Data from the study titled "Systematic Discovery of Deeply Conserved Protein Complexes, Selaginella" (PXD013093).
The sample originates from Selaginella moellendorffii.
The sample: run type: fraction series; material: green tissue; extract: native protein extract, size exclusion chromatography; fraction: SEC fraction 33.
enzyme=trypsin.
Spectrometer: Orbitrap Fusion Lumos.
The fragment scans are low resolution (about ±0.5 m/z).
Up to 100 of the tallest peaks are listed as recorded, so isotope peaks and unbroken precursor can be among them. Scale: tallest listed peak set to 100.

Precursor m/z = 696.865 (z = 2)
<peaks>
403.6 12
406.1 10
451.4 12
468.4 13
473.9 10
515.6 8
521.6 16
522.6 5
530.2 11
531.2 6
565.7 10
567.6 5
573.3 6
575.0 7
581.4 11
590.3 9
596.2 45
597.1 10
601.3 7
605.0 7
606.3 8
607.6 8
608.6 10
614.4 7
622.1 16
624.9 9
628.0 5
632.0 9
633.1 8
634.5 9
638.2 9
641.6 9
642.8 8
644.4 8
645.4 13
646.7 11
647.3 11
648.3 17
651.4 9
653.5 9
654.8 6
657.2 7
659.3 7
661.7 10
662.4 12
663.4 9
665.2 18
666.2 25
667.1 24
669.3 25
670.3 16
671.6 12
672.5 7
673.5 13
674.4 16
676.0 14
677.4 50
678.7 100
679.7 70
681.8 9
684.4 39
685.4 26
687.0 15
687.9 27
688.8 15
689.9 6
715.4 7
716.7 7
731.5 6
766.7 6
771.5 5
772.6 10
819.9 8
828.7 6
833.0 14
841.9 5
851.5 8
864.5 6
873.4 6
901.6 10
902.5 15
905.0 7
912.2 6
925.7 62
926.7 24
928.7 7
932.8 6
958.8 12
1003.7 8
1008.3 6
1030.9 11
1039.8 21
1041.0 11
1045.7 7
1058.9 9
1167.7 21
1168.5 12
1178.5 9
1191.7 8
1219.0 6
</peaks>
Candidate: PQGANPGPTVALDR
Est. probability: 0.99
Molecular formula: C59H97N19O20; Calculated monoisotopic mass: 1391.7157 Da; Bond coverage: 6 of 13; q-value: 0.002; Precursor neutral mass: 1391.715 Da; Cleavage: one end was not made by the enzyme
Fragment ions: 573.3 -> y5, 674.4 -> y6, 771.5 -> y7, 828.7 -> y8, 925.7 -> y9, 1167.7 -> y12, 468.4 -> b5, 901.6 -> b10-H2O, 902.5 -> b10-NH3, 687.9 -> parent-H2O^2, 926.7 -> y9 13C, 1168.5 -> y12 13C